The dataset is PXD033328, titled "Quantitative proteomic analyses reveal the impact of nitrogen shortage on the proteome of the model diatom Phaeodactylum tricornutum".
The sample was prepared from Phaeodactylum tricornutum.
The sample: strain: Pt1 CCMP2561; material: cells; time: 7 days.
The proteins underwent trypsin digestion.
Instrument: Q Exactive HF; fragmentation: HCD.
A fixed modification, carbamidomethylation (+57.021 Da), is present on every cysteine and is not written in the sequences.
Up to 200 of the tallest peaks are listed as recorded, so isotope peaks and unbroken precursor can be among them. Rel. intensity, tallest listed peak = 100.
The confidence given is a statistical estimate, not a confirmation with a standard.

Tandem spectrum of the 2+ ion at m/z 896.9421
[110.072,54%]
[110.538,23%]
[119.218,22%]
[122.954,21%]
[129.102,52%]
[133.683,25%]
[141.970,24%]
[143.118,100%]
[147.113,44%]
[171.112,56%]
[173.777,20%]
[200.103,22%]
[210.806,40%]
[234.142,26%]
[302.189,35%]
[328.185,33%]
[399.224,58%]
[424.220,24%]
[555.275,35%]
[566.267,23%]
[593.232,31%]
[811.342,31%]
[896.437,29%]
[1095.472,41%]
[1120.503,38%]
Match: AVLDVSIHEEHEEASK [highly likely]
Theoretical neutral mass: 1791.8639 Da; Precursor error: +3.2 ppm; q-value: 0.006; Protein: Uncharacterized protein (PTTT1_LOCUS11125, A0A8J9S2C5); Location: 299-314; Protein's organism: Phaeodactylum tricornutum; Measured neutral mass: 1791.870 Da; Residues whose order the peaks leave open: A1-V2, L3-D4, V5-I7, H8-A14
Annotation:
ion	m/z
imm H	110.072
y1-H2O	129.102
a2	143.118
y1	147.113
b2	171.112
y2	234.142
int VLD	328.185
b4	399.224
y9	1095.472